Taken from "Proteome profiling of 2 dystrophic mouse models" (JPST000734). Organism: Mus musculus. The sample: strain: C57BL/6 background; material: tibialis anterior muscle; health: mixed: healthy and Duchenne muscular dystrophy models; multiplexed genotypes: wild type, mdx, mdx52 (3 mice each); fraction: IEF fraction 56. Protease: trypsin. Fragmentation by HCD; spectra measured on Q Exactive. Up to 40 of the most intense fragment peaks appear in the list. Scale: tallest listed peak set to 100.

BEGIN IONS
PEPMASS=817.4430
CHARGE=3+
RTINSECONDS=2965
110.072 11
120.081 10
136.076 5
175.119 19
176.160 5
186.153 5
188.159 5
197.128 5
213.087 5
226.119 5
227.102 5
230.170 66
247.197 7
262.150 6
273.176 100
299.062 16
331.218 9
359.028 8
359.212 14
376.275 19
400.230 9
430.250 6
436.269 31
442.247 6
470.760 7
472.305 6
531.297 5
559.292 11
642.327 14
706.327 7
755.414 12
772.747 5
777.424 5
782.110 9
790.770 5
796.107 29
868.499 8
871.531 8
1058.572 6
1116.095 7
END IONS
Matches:
1) (+229.16)-EAEM(+15.99)LLTGGFGLDK(+229.16)NPQR (90%)
Molecular formula: C101[13C]8H178N26[15N]2O33S; Backbone bonds with an ion: 7 of 17; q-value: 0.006; From protein: Eukaryotic elongation factor 2 kinase (Eef2k, O08796); Position in protein: 670-687; Organism: Mus musculus; Precursor neutral mass: 2449.307 Da; Order not shown by the fragments: L5-D13, K14-N15, P16-Q17
Peak labels: 120.081 imm(F) | 175.119 y_1+ | 230.170 intact tag | 331.218 a_1+ | 359.212 b_1+ | 400.230 y_3+ | 430.250 b_2+ | 436.269 y_5++ | 531.297 a_3+ | 559.292 b_3+ | 642.327 b_4-CH4SO+ | 706.327 b_4+ | 755.414 b_5-CH4SO+ | 796.107 p-CH4SO+++ | 868.499 b_6-CH4SO+ | 871.531 y_5+